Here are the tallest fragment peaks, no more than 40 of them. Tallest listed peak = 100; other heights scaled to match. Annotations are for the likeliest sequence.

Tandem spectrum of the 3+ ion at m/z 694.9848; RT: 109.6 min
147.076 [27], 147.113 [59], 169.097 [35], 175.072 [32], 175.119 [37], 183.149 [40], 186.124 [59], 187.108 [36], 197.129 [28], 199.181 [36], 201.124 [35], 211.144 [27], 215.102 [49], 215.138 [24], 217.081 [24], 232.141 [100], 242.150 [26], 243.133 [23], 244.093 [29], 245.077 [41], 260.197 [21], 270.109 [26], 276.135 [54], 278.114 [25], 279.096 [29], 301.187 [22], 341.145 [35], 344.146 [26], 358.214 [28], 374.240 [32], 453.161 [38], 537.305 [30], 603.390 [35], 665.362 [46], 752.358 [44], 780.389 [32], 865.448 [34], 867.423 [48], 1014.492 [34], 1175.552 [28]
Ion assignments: 147.113 y1 +K, 260.197 y2 +I, 374.240 y3 +N, 537.305 y4 +Y, 665.362 y6 +GA, 780.389 y7 +D, 867.423 y8 +S, 1014.492 y9 +F, 175.072 b2 +SS, 453.161 b4 +YD, 147.076 a2, 244.093 DGA internal
Best hit: SSYDVFQLEFSDGAYNIK
Assignment confidence: 99%
Backbone bonds with an ion: 10 of 17
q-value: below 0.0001
Source protein: Fascin (FSCN1, A0ABI7WIB7)
Species: Felis catus
Measured neutral mass: 2081.933 Da

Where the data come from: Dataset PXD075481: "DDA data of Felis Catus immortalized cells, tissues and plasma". The sample was prepared from Felis catus. Sample details: material: brain tissue; health: healthy. Proteins were proteolysed with trypsin. MS/MS on Q Exactive HF, fragmentation by HCD.